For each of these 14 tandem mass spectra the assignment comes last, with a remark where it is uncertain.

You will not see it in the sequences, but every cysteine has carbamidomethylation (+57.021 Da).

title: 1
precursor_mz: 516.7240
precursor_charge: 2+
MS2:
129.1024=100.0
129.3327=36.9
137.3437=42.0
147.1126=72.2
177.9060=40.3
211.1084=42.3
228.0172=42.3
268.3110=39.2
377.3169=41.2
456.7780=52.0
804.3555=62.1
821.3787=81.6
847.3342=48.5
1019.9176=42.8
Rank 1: not identified

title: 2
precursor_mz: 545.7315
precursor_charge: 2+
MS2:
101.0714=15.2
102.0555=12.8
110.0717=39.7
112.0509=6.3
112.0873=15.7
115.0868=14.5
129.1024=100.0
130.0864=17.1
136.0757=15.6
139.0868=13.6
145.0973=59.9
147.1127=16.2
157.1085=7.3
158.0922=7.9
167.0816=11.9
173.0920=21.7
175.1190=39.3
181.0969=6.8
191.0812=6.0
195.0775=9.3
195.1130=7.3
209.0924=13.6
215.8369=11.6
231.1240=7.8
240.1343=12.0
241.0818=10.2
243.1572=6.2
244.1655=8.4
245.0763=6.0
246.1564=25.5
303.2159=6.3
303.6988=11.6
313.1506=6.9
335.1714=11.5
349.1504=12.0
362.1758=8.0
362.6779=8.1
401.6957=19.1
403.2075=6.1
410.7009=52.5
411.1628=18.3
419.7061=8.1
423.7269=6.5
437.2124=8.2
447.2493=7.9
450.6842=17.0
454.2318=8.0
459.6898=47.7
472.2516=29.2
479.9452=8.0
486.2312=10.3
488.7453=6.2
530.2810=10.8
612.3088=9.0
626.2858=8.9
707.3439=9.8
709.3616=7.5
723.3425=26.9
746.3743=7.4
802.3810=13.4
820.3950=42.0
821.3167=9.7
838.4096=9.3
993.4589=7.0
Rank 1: unidentified

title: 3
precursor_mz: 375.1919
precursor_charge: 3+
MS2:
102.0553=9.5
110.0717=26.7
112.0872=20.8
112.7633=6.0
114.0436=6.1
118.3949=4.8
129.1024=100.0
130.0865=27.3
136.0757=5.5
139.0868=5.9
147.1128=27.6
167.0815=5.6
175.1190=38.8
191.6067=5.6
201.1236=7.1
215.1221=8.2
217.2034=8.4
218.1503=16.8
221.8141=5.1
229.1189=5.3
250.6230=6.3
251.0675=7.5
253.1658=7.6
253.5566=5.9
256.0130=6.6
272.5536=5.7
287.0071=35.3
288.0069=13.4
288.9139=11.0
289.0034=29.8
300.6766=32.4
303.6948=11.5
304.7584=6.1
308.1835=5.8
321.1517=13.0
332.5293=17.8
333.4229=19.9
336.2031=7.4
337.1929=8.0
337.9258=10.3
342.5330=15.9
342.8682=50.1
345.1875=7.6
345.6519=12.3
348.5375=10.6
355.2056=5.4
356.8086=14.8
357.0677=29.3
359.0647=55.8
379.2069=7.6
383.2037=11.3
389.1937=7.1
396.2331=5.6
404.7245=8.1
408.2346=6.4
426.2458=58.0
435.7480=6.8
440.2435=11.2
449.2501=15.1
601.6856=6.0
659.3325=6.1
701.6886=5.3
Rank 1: unknown

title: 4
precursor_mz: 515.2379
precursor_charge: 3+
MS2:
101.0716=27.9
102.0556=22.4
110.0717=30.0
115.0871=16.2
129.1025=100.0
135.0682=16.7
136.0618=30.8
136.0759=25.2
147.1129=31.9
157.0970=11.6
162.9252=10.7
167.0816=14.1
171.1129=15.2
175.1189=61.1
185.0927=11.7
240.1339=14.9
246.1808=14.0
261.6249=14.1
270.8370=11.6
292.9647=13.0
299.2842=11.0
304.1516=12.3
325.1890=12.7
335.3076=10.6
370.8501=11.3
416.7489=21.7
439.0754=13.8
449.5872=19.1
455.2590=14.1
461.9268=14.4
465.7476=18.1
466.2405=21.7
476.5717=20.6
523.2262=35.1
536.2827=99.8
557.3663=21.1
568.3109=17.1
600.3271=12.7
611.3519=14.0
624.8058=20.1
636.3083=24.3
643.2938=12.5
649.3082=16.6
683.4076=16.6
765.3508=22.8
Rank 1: unassigned

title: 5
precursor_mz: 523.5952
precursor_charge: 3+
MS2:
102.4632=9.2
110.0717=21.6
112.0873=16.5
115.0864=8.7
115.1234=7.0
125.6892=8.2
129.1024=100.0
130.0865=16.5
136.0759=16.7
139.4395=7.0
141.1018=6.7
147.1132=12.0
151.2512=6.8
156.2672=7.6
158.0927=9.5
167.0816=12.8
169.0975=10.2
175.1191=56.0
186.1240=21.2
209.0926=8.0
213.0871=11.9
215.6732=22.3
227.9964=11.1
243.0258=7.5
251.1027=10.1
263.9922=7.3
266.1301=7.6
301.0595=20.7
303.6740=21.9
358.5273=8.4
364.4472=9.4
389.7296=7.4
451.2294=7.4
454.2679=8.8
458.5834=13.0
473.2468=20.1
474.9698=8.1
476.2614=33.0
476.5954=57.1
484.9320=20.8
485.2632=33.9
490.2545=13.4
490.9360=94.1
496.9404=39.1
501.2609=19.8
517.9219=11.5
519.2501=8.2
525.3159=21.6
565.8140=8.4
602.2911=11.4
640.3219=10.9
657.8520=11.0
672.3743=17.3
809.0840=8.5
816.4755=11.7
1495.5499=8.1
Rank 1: RT[+79.9663]SGRDKYGPPVR
P(correct): 0.50
Other candidates: RTS[+79.9663]GRDKYGPPVR, 0.40; RTSGRDKY[+79.9663]GPPVR, 0.05
Localization is not certain.
What each peak is for the first candidate: [(112.0873, "immonium R-NH3"), (136.0759, "immonium Y"), (158.0927, "y(1)-NH3"), (175.1191, "y(1)"), (186.1240, "y(3)++"), (490.9360, "prec-H3PO4+++"), (517.9219, "prec-NH3+++"), (525.3159, "y(5)"), (657.8520, "y(12)-H3PO4++"), (816.4755, "y(7)")]

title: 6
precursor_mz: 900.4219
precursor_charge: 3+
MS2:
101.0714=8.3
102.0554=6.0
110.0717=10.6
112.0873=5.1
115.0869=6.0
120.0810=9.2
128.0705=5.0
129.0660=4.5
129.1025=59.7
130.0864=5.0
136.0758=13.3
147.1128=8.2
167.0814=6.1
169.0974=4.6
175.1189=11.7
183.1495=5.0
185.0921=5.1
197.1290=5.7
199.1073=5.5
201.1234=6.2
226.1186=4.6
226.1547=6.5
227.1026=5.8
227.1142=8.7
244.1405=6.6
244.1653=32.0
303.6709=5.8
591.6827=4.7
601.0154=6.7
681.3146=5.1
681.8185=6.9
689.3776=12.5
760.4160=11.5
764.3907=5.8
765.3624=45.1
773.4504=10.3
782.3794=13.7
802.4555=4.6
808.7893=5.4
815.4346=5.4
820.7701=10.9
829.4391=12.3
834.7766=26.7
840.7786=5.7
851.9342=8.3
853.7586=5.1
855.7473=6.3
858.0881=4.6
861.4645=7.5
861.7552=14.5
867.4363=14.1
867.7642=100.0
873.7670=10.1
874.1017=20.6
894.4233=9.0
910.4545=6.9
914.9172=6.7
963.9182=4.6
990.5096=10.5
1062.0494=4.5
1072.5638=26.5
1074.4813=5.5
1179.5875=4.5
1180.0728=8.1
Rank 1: not identified

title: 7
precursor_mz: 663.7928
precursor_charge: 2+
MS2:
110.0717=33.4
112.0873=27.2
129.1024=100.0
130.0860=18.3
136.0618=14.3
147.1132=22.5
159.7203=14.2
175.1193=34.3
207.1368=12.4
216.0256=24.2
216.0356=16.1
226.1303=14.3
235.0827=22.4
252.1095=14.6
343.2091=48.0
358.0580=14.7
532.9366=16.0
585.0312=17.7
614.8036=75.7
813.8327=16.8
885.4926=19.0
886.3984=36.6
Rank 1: unidentified

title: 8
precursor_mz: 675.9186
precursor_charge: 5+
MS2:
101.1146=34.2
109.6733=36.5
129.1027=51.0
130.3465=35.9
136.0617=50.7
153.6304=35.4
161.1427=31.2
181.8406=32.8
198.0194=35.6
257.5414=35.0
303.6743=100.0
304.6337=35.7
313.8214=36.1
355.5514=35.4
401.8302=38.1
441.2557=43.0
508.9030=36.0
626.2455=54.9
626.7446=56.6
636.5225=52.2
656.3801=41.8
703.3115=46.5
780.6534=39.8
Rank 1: no confident match

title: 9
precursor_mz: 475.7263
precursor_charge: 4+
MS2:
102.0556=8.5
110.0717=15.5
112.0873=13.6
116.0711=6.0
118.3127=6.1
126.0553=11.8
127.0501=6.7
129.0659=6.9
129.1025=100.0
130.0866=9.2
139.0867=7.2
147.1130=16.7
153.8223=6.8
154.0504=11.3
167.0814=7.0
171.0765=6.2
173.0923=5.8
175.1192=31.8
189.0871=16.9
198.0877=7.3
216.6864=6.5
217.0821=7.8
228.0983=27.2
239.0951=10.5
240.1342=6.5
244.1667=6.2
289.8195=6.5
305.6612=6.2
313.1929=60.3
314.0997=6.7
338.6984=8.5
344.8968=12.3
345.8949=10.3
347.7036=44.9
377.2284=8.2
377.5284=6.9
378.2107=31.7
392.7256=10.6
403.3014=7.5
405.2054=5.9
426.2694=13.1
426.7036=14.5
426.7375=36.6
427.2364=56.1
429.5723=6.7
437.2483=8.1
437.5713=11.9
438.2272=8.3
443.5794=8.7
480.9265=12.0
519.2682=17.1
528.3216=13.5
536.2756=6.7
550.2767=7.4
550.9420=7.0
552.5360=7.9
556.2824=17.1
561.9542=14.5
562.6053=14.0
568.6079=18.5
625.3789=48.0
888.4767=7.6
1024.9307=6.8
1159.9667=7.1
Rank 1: no peptide assigned

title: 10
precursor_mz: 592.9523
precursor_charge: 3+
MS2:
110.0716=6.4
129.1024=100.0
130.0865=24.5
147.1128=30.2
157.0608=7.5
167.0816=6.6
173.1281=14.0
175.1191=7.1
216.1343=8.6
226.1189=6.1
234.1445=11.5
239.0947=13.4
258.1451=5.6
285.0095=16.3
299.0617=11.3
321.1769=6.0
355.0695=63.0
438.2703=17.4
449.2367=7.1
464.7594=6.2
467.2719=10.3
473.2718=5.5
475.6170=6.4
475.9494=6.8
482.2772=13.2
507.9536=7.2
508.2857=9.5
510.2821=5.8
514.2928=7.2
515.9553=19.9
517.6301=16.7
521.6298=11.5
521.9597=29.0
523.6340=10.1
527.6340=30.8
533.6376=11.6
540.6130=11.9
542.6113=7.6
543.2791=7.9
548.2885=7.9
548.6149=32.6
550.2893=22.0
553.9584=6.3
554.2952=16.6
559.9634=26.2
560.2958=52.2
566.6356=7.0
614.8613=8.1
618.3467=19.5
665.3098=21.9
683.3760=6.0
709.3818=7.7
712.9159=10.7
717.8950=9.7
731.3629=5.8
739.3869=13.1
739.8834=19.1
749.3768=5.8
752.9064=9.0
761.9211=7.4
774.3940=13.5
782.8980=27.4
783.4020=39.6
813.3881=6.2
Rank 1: no confident match

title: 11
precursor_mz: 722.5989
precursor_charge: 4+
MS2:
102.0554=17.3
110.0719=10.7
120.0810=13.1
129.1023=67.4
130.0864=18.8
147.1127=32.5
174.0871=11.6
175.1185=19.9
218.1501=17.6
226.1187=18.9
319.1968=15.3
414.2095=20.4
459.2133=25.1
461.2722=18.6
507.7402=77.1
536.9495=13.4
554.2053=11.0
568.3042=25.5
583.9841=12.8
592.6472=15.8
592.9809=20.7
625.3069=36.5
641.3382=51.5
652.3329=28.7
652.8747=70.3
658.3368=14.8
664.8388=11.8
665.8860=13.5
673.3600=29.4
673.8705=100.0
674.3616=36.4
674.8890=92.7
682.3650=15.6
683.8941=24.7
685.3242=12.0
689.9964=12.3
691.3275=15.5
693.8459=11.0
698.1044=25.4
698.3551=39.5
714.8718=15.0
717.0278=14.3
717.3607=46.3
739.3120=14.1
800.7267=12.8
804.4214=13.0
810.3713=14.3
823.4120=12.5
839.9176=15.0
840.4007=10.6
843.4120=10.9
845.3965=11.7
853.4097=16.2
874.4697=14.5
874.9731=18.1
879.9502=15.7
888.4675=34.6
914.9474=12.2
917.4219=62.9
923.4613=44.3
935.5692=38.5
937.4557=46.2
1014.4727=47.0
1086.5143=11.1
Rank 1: unidentified

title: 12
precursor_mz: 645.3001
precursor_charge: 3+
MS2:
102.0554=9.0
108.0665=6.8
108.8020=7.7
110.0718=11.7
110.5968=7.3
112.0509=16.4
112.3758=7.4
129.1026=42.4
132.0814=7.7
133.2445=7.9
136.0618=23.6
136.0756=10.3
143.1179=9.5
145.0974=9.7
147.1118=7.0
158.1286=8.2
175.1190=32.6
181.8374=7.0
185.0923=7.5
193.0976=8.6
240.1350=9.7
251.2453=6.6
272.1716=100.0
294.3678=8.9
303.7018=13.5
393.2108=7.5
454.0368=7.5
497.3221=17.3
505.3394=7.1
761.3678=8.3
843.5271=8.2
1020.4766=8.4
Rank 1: unidentified

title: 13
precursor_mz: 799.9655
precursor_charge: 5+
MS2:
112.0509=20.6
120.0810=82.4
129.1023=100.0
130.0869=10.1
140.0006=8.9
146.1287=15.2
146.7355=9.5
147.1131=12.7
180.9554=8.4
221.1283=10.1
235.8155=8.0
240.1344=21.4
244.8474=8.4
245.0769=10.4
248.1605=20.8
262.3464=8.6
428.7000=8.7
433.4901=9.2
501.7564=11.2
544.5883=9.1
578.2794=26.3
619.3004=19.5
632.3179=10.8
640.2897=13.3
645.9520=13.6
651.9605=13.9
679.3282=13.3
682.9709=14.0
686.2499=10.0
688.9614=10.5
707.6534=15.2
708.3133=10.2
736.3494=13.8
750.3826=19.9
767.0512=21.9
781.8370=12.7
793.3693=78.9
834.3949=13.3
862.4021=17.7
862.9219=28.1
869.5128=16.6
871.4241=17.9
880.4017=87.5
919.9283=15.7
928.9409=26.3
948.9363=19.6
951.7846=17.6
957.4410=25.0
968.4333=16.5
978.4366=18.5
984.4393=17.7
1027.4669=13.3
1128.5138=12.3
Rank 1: none found

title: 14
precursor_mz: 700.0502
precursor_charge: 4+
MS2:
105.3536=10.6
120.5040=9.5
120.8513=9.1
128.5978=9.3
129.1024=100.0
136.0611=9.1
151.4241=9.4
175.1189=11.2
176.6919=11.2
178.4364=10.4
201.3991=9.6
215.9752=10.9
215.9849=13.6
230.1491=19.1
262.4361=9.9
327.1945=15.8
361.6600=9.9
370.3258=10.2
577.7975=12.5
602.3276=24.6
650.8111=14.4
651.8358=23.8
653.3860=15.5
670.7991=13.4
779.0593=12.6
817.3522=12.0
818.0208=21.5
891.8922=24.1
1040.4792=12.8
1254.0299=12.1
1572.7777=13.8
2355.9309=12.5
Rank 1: unassigned

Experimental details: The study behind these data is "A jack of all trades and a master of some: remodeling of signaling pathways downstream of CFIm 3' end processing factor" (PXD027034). organism=Homo sapiens. These spectra were measured on Q Exactive HF.